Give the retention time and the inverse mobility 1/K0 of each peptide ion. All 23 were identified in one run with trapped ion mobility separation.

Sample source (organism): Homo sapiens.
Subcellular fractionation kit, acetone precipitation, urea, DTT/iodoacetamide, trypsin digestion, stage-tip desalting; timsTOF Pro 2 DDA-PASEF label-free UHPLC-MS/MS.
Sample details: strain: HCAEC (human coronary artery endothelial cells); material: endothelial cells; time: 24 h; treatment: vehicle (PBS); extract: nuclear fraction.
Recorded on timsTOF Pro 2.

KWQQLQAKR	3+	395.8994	8.1	0.710
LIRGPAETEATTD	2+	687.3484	14.7	0.947
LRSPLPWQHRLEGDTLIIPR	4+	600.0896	35.3	0.875
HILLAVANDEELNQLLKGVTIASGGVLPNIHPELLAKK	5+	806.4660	51.4	1.036
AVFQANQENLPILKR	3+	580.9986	30.5	0.851
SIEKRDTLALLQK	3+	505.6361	18.2	0.787
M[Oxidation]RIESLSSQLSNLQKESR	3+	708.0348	23.5	0.950
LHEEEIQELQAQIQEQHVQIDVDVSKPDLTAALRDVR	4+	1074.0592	44.5	1.139
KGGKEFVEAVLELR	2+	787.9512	33.6	1.023
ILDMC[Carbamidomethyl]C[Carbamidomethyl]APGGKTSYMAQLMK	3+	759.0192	36.2	0.951
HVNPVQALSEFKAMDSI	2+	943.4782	44.3	1.148
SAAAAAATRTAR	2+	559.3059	7.5	0.918
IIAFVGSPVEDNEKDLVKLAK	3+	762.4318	38.1	0.990
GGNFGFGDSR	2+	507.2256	16.4	0.830
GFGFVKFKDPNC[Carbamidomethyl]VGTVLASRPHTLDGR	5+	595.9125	34.0	0.857
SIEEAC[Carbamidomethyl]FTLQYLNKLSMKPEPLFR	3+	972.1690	48.0	1.159
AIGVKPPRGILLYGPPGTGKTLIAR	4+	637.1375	34.5	0.939
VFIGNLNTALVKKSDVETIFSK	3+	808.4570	41.6	1.016
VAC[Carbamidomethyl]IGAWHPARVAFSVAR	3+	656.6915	30.5	0.919
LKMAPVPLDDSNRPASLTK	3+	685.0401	24.9	0.865
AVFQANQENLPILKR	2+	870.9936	30.5	1.127
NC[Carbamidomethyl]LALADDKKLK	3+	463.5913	12.4	0.791
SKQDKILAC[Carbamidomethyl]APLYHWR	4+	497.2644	24.5	0.796